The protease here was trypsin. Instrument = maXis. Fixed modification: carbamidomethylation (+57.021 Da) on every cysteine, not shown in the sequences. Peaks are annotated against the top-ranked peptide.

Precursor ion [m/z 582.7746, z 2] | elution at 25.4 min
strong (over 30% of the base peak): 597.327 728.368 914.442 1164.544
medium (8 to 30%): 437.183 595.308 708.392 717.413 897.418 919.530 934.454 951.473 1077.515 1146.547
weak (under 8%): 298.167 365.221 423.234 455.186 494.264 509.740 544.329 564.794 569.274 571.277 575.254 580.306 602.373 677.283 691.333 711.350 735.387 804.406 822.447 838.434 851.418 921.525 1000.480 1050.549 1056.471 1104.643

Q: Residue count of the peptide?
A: 8 residues in total.

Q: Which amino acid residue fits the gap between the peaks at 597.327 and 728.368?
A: Subtraction gives 131.041, which matches the residue mass of methionine (M) (131.040).

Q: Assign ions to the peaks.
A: 914.442 [y6]; 1164.544 [p]; 597.327 [y4]; 728.368 [y5]; 897.418 [y6-NH3]; 437.183 [b3]; 1077.515 [y7]; 455.186 [internal WMH]; 580.306 [y4-NH3]

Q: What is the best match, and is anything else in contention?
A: {"SYWMHWVR": "very strong"}